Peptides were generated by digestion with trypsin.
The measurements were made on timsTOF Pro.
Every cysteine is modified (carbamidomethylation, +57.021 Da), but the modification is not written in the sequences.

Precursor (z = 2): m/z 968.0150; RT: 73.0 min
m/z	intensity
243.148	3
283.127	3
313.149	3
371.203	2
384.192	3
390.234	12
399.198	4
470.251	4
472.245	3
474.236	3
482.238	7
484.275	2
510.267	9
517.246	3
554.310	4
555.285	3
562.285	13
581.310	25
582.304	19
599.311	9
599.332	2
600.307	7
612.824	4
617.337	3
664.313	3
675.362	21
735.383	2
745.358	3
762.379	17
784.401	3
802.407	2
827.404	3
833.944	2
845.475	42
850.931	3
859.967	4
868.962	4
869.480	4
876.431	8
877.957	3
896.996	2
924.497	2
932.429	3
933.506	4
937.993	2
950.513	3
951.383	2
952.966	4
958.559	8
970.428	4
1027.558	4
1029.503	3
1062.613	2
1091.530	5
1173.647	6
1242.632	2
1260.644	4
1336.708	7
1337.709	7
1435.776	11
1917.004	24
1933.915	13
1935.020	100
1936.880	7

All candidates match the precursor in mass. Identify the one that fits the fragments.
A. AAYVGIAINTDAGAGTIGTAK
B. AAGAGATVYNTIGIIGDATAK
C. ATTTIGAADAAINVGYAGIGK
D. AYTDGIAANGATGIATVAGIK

Answer: B
Matched b and y fragment ions: 0 for A, 13 for B, 2 for C and 0 for D.

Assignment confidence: very strong, 99%
Explained peaks:
ion	m/z
parent	1935.02
y9	845.48
b8-H2O	581.31
y7	675.36
b9	762.38
y6	562.29
y4	390.23
y14	1435.78
b8	599.31
y10	958.56
b10	876.43
b7-H2O	482.24
y13 isotope	1337.71
y13	1336.71
y12	1173.65
b6	399.20
b14	1260.64
y18-NH3++	859.97
b14-H2O	1242.63
a6	371.20